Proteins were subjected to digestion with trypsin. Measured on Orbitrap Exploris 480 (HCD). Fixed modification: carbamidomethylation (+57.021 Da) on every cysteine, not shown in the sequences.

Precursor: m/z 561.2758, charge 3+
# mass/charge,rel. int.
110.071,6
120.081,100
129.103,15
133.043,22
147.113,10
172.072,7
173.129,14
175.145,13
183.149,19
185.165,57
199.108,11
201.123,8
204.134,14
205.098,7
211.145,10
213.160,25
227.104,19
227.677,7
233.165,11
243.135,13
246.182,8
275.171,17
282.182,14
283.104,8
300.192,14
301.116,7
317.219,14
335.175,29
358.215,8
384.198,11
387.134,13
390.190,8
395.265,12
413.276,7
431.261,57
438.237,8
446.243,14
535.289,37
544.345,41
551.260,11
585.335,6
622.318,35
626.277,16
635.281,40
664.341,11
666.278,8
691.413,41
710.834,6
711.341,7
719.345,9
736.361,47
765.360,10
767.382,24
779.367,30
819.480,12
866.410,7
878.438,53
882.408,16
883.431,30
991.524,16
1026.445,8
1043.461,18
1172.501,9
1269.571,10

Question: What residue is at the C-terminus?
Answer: That is lysine (K).

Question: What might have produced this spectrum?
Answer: IVSLPECFNSPYGAK
Match probability: 99%

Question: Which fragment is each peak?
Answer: 120.081 immonium F, 129.103 y1-H2O, 133.043 immonium C(cam), 147.113 y1, 183.149 internal LP-CO, 185.165 a2, 199.108 internal PE-CO, 201.123 y2-NH3, 211.145 internal LP, 213.160 b2, 227.104 internal PE, 275.171 y3, 282.182 b3-H2O, 300.192 b3, 387.134 internal PEC, 395.265 b4-H2O, 413.276 b4, 438.237 y4, 535.289 y5, 622.318 y6, 626.277 y11-H2O++, 635.281 y11++, 736.361 y7, 866.410 y8-NH3, 883.431 y8, 1026.445 y9-NH3, 1043.461 y9, 1172.501 y10, 1269.571 y11

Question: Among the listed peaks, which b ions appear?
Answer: b2, b3 and b4.